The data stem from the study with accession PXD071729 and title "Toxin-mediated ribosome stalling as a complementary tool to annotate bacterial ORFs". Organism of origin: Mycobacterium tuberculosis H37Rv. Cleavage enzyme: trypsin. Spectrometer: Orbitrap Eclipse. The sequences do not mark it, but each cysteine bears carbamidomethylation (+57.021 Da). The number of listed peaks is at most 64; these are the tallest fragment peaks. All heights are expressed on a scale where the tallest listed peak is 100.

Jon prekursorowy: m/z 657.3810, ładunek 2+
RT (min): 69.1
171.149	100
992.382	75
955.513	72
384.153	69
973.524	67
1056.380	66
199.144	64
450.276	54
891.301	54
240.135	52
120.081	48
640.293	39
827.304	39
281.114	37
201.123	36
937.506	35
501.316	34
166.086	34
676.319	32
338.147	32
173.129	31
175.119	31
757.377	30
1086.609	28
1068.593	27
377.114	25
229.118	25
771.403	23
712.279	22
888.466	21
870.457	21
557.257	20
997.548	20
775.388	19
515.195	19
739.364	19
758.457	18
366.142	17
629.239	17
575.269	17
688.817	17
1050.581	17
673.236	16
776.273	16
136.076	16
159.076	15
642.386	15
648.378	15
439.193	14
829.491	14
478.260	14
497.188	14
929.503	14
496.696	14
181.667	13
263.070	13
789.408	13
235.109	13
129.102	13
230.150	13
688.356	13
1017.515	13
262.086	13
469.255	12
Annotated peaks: y8++ = 450.276; b2 = 201.123; a2 = 173.129; y1 = 175.119; y9-NH3 = 997.548; precursor-H2O++ = 648.378; b9 = 929.503
Candidates, best first:
1) SLVDTSGLRPLR - high
Mods: none
Formula: C56H100N18O18
Theoretical neutral mass: 1312.7463 Da
Share of listed intensity explained: 11%
Bond coverage: 4 of 11
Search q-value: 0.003
Protein: Probable phosphomannomutase PmmA (PMM) (Phosphomannose mutase) (pmmA, O86374)
Location: 166-177